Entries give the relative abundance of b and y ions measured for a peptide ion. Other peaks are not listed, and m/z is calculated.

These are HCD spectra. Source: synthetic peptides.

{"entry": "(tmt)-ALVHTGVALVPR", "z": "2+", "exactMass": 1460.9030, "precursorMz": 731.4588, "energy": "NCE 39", "peakList": [[175.119,2600,"y1"],[272.172,4799,"y2"],[301.207,8998,"b1"],[404.748,3300,"b6++"],[414.291,9901,"b2"],[454.282,3601,"b7++"],[489.800,9999,"b8++"],[513.360,7299,"b3"],[546.342,3300,"b9++"],[555.361,1000,"y5"],[650.419,3200,"b4"],[711.451,3200,"y7"],[808.488,1000,"b6"],[812.499,4599,"y8"],[907.556,1300,"b7"],[949.558,7900,"y9"],[978.593,2199,"b8"],[1048.626,4299,"y10"],[1091.677,1600,"b9"],[1161.710,3000,"y11"],[1287.799,900,"b11"]]}

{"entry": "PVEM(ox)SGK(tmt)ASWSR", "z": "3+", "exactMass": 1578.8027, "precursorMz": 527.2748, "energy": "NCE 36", "peakList": [[175.119,2051,"y1"],[197.128,5639,"b2"],[262.151,513,"y2"],[326.171,1794,"b3"],[448.230,769,"y3"],[473.206,256,"b4"],[482.282,513,"y6++"],[510.793,3332,"y7++"],[535.262,1025,"y4"],[554.309,6923,"y8++"],[606.299,1282,"y5"],[627.827,3589,"y9++"],[692.348,9999,"y10++"],[741.882,4614,"y11++"]]}

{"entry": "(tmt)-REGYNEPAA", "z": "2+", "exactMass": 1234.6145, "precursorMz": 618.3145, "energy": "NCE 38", "peakList": [[161.092,900,"y2"],[258.145,6000,"y3"],[368.203,300,"b4++"],[386.271,600,"b1"],[387.187,100,"y4"],[425.224,3401,"b5++"],[489.746,8998,"b6++"],[515.314,300,"b2"],[538.272,9999,"b7++"],[572.335,300,"b3"],[573.791,3701,"b8++"],[735.399,500,"b4"],[849.442,1600,"b5"],[978.484,2800,"b6"]]}

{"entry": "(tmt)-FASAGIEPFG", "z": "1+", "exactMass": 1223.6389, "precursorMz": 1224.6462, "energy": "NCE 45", "peakList": [[223.108,1000,"y2"],[320.160,300,"y3"],[377.239,9999,"b1"],[448.276,6899,"b2"],[535.308,8197,"b3"],[606.345,3701,"b4"],[663.366,3701,"b5"],[776.450,100,"b6"]]}

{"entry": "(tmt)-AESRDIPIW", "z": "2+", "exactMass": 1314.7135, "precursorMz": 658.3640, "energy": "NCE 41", "peakList": [[205.097,886,"y1"],[301.207,1266,"b1"],[318.181,633,"y2"],[337.195,1139,"b4++"],[394.709,9999,"b5++"],[415.234,886,"y3"],[430.250,2152,"b2"],[443.743,127,"y7++"],[451.251,633,"b6++"],[499.777,2279,"b7++"],[517.282,886,"b3"],[556.319,506,"b8++"],[673.383,380,"b4"],[788.410,1772,"b5"],[799.446,127,"y6"],[886.478,1518,"y7"],[901.494,380,"b6"],[1015.521,380,"y8"]]}

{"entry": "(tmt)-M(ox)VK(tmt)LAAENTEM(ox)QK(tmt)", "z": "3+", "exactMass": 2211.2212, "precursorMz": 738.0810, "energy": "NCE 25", "peakList": [[376.276,3156,"y1"],[441.234,1578,"y5++"],[473.812,2106,"b4++"],[498.255,526,"y6++"],[504.334,3156,"y2"],[509.330,6313,"b5++"],[544.849,4211,"b6++"],[609.370,7895,"b7++"],[651.370,4211,"y3"],[666.391,4211,"b8++"],[780.412,3684,"y4"],[781.437,9999,"b10++"],[854.954,3684,"b11++"],[868.984,1053,"y11++"],[881.460,2632,"y5"],[918.519,1578,"y12++"],[918.984,4211,"b12++"],[995.503,4211,"y6"],[1124.546,1578,"y7"],[1195.583,3156,"y8"]]}

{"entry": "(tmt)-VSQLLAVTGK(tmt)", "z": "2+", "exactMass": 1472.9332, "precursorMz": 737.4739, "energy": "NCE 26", "peakList": [[329.239,9501,"b1"],[376.276,2600,"y1"],[416.271,2400,"b2"],[433.297,5097,"y2"],[534.345,9999,"y3"],[544.329,4699,"b3"],[633.413,6298,"y4"],[657.413,7001,"b4"],[704.450,9398,"y5"],[770.497,7900,"b5"],[817.534,6401,"y6"],[841.534,5800,"b6"],[930.619,2500,"y7"],[940.603,5400,"b7"],[1041.651,2199,"b8"],[1058.677,1100,"y8"],[1098.672,400,"b9"],[1145.709,5600,"y9"]]}

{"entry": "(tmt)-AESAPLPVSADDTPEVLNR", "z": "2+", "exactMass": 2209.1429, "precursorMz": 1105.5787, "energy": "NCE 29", "peakList": [[175.119,1200,"y1"],[289.162,400,"y2"],[301.207,1700,"b1"],[402.246,1300,"y3"],[430.250,3798,"b2"],[501.314,1800,"y4"],[517.282,4699,"b3"],[588.319,9999,"b4"],[630.357,100,"y5"],[685.372,1700,"b5"],[706.854,600,"y13++"],[727.410,2199,"y6"],[798.456,7797,"b6"],[811.923,200,"y15++"],[828.457,9501,"y7"],[847.441,200,"y16++"],[895.509,200,"b7"],[943.484,4299,"y8"],[994.577,1999,"b8"],[1058.511,800,"y9"],[1081.609,600,"b9"],[1129.548,800,"y10"],[1152.646,500,"b10"],[1216.580,2400,"y11"],[1267.673,2199,"b11"],[1315.649,500,"y12"],[1382.700,4699,"b12"],[1412.702,7597,"y13"],[1483.748,1300,"b13"],[1525.786,700,"y14"],[1622.838,8500,"y15"],[1693.875,1200,"y16"],[1709.843,500,"b15"],[1780.908,1600,"y17"],[1808.911,200,"b16"],[1909.950,700,"y18"],[1921.996,100,"b17"]]}

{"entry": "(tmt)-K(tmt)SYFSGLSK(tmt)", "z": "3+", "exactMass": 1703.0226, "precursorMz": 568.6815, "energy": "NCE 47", "peakList": [[294.218,3899,"b1++"],[337.734,7699,"b2++"],[376.276,7797,"y1"],[419.265,6601,"b3++"],[463.308,9999,"y2"],[492.800,3000,"b4++"],[536.316,3401,"b5++"],[564.826,3899,"b6++"],[576.392,1500,"y3"],[587.428,2500,"b1"],[621.368,500,"b7++"],[633.413,3401,"y4"],[664.884,200,"b8++"],[674.460,1400,"b2"],[720.445,3300,"y5"],[837.523,1100,"b3"],[867.514,1600,"y6"],[984.592,800,"b4"],[1030.577,500,"y7"],[1071.624,600,"b5"],[1117.609,1000,"y8"],[1128.645,800,"b6"]]}

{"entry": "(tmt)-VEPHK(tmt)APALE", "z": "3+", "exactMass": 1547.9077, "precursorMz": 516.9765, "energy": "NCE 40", "peakList": [[148.060,1200,"y1"],[261.145,1800,"y2"],[329.239,2800,"b1"],[346.700,4699,"b4++"],[429.234,1600,"y4"],[458.281,9999,"b2"],[497.798,300,"y7++"],[500.271,400,"y5"],[525.329,5698,"b5++"],[546.324,700,"y8++"],[555.334,3300,"b3"],[560.848,4099,"b6++"],[609.374,500,"b7++"],[644.893,1000,"b8++"],[692.393,800,"b4"],[857.529,500,"y6"]]}